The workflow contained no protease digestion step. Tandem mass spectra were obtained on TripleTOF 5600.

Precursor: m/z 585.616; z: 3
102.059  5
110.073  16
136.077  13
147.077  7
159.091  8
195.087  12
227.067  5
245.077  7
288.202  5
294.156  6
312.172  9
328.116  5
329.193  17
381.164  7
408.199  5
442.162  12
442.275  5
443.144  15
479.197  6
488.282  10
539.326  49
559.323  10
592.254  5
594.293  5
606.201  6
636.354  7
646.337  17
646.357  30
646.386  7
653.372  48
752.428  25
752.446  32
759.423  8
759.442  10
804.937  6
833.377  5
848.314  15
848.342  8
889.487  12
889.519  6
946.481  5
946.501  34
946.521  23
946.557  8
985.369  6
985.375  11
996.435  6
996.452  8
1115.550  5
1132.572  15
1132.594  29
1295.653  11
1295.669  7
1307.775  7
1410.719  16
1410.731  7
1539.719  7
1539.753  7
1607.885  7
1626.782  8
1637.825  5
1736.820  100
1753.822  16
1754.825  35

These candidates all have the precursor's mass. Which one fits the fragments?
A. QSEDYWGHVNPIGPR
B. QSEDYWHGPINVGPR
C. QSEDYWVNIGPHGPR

A, namely QSEDYWGHVNPIGPR. Matched b and y ions by option: 12 for A, 8 for B and 7 for C.

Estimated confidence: 99%
Fragment matches: 329.193 is y3, 442.275 is y4, 539.326 is y5, 653.372 is y6, 752.446 is y7, 889.487 is y8, 946.521 is y9, 1132.594 is y10, 1295.669 is y11, 1410.719 is y12, 1539.719 is y13, 1626.782 is y14, 312.172 is y3-NH3, 636.354 is y6-NH3, 328.116 is b3-NH3, 442.162 is b4-H2O, 443.144 is b4-NH3, 606.201 is b5-NH3, 848.314 is b7-H2O, 985.375 is b8-H2O, 1754.825 is prec, 195.087 is int GH, 227.067 is int ED-H2O, 245.077 is int ED, 294.156 is int GHV, 381.164 is int WGH, 408.199 is int GHVN, 110.073 is Imm-H, 136.077 is Imm-Y, 159.091 is Imm-W
Probably mixed in: VFDKDGNGYISAAELR/3 at m/z 585.63, with 288.202 is y2, 488.282 is y4, 559.323 is y5, 833.377 is b8, 996.435 is b9